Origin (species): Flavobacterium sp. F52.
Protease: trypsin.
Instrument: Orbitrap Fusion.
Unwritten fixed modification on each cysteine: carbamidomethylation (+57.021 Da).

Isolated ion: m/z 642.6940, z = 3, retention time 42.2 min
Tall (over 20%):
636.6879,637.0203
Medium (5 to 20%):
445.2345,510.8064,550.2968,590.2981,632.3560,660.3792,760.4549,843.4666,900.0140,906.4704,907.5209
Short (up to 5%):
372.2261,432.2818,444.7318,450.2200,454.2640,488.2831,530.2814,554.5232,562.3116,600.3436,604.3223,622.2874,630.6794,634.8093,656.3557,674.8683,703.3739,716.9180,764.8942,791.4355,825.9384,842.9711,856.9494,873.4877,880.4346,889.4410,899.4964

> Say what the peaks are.
- y4, 432.2818
- y6 +AE, 632.3560
- y7 +K, 760.4549
- y8 +F, 907.5209
- y8++, 454.2640
- y9++ +I, 510.8064
- y12++ +LAD, 660.3792
- y13++ +L, 716.9180
- y15++ +DH, 842.9711
- y15+++, 562.3116
- y16++ +L, 899.4964
- b7, 791.4355
- b8 +D, 906.4704
- b5-NH3, 590.2981
- b6-NH3, 703.3739
- b8-NH3, 889.4410
- b8-H2O++, 444.7318
- b12-NH3++, 674.8683
- precursor-H2O+++, 636.6879
- precursor-NH3+++, 637.0203

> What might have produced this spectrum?
QLDHLLADIFKAETIAK
Reliability: very high